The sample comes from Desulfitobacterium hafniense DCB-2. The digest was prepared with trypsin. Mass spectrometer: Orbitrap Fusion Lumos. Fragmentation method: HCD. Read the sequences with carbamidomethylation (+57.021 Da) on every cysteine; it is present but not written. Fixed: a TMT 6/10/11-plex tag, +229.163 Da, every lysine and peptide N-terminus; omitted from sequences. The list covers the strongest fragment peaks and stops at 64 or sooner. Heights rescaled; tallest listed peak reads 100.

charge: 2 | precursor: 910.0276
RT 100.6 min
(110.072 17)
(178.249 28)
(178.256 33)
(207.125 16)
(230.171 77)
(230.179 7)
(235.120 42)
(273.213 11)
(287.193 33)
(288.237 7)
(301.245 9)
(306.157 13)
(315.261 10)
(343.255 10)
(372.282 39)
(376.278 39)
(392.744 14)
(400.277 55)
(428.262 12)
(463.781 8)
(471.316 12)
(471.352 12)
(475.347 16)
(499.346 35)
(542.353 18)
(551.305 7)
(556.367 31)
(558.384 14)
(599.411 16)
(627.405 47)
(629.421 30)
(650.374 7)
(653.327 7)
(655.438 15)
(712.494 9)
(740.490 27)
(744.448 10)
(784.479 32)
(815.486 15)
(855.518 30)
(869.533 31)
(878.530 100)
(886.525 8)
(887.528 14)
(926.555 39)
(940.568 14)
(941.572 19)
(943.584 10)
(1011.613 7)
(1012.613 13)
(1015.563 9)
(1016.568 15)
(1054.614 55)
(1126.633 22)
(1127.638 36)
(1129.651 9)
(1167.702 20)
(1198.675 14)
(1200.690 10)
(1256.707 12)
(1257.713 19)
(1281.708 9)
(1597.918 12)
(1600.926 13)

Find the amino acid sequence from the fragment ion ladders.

Taking the precursor at m/z 910.0276 with its charge of 2+, we get a neutral mass of 1818.041 Da.

The b ions, taken from the N-terminus, build up from a proton (1.007):
b1 287.193: +286.186 = G with the terminal +229.16
b2 400.277: +113.084 = L/I
b3 499.346: +99.069 = V
b4 556.367: +57.021 = G
b5 627.405: +71.038 = A
b6 740.490: +113.085 = L/I
b7 869.533: +129.043 = E
b8 940.568: +71.035 = A
b9 1011.613: +71.045 = A
b10 1126.633: +115.020 = D
End of the b ladder to MH+ - H2O: 674.40 = unidentified residues

Putting the steps together: GLVGALEAAD(674.40 Da). This is not a full sequence. L stands for leucine or isoleucine, which have the same mass.

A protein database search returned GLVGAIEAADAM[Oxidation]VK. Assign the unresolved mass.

Gap 674.40 -> AM[Oxidation]VK[TMT6plex] (674.399)
Calculated mass 1818.033 Da; observed 1818.041 Da.

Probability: 99%
Explained peaks: {"376.278": "y1", "475.347": "y2", "287.193": "b1", "400.277": "b2", "499.346": "b3", "556.367": "b4", "627.405": "b5", "740.490": "b6", "869.533": "b7", "940.568": "b8", "1011.613": "b9", "1126.633": "b10", "558.384": "y3-CH4SO", "629.421": "y4-CH4SO", "744.448": "y5-CH4SO", "815.486": "y6-CH4SO", "886.525": "y7-CH4SO", "1015.563": "y8-CH4SO", "1256.707": "y11-CH4SO", "372.282": "a2", "471.352": "a3", "599.411": "a5", "712.494": "a6", "230.171": "tag ion", "1257.713": "y11-CH4SO iso1"}